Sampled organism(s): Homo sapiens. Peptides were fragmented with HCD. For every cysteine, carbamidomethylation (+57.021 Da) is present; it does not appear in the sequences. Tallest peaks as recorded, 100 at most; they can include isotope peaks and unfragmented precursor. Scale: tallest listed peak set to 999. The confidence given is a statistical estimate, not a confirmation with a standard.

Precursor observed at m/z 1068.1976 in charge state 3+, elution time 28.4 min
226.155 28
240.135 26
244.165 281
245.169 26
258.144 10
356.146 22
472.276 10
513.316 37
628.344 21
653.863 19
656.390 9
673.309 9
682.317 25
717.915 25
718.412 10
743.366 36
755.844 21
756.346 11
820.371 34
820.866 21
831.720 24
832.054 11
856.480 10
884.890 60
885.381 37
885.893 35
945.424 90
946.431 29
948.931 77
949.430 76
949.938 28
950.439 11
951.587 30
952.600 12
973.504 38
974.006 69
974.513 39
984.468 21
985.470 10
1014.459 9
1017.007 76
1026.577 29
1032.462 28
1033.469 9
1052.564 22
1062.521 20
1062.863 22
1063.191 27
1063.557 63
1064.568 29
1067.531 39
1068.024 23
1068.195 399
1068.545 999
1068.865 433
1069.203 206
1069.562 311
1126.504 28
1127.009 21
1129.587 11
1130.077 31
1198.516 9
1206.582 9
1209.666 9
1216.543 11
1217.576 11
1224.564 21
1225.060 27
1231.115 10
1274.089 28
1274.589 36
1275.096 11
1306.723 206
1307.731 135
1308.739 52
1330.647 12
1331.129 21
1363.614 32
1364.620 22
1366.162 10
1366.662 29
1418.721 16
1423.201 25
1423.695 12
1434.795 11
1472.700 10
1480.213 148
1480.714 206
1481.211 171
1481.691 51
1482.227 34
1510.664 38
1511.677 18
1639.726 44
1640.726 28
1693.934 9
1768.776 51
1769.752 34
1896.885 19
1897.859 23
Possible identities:
- RKLDDDSDSPSFFEEKPEEPVVLALDPK (very high, 99%)
Modifications: none
Calculated mass: 3201.5718 Da
Precursor error: -0.2 ppm
Intensity explained: 52%
Backbone bonds with an ion: 18 of 27
Taxon: Homo sapiens
Precursor neutral mass: 3201.571 Da
Labelled peaks:
y2-H2O 226.155
internal-EK-H2O 240.135
y2 244.165
y2 M+1 245.169
internal-EK 258.144
internal-PEE 356.146
y4 472.276
b4 513.316
b5 628.344
y12²⁺ 653.863
y6 656.390
b12-H2O²⁺ 673.309
b12²⁺ 682.317
y13²⁺ 717.915
y13²⁺ M+1 718.412
b6 743.366
b13²⁺ 755.844
b13²⁺ M+1 756.346
b14²⁺ 820.371
b14²⁺ M+1 820.866
b15²⁺ 884.890
b8 945.424
b8 M+1 946.431
b16²⁺ 948.931
b16²⁺ M+1 949.430
b16²⁺ M+2 949.938
b16²⁺ M+3 950.439
y9 951.587
b9-H2O 1014.459
b9 1032.462
b9 M+1 1033.469
precursor-NH3³⁺ 1062.521
precursor-NH3³⁺ M+1 1062.863
precursor-NH3³⁺ M+2 1063.191
precursor³⁺ 1068.195
b19²⁺ 1126.504
b19²⁺ M+1 1127.009
y20²⁺ 1129.587
b11-H2O 1198.516
y11 1209.666
b11 1216.543
b21²⁺ 1224.564
b21²⁺ M+1 1225.060
b22²⁺ 1274.089
b22²⁺ M+1 1274.589
b22²⁺ M+2 1275.096
y12 1306.723
y12 M+1 1307.731
y12 M+2 1308.739
b23²⁺ 1330.647
b12 1363.614
b12 M+1 1364.620
b24²⁺ 1366.162
b24²⁺ M+1 1366.662
y13 1434.795
b26²⁺ 1480.213
b26²⁺ M+1 1480.714
b26²⁺ M+2 1481.211
b13 1510.664
b13 M+1 1511.677
b14 1639.726
b14 M+1 1640.726
b15 1768.776
b16 1896.885